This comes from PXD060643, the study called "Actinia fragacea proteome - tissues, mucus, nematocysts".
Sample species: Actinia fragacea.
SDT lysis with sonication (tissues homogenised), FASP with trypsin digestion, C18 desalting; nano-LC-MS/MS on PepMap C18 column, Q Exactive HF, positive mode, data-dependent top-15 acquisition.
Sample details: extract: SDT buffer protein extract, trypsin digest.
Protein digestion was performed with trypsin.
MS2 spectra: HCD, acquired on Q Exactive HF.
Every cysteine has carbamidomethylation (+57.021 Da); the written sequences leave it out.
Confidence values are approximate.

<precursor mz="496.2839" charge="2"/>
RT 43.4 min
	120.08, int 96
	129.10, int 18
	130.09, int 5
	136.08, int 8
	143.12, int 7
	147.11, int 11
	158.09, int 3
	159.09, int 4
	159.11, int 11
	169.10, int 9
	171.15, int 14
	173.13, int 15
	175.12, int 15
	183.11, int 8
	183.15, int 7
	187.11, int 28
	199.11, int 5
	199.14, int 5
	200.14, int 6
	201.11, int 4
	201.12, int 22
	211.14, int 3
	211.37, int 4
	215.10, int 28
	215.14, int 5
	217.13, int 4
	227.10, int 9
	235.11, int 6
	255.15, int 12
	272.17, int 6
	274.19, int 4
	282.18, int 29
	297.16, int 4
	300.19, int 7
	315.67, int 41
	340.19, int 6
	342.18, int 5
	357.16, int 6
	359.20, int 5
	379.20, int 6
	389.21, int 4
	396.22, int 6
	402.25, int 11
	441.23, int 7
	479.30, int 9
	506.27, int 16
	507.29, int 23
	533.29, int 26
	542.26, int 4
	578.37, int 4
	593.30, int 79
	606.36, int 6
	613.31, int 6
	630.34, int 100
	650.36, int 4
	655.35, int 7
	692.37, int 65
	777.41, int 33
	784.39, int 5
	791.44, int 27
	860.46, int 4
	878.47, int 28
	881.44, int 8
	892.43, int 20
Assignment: LSVVSFSPR
ID confidence: 99%
Modifications: none | Monoisotopic mass: 990.5498 Da | Mass error: +3.4 ppm | Explained intensity: 53% | Bonds covered: 8 of 8 | Order taken from the database: none
Ions assigned: 120.08 -> Imm-F, 158.09 -> y1-NH3, 159.11 -> int(SV-CO), 169.10 -> int(SV-H2O), 171.15 -> int(VV-CO), 173.13 -> a2, 175.12 -> y1, 183.11 -> b2-H2O, 187.11 -> int(SV), 199.14 -> int(VV), 201.12 -> b2, 235.11 -> int(SF), 255.15 -> y2-NH3, 272.17 -> y2, 282.18 -> b3-H2O, 297.16 -> y5^2, 300.19 -> b3, 342.18 -> y3-NH3, 359.20 -> y3, 396.22 -> y7^2, 506.27 -> y4, 593.30 -> y5, 692.37 -> y6, 791.44 -> y7, 860.46 -> y8-H2O, 878.47 -> y8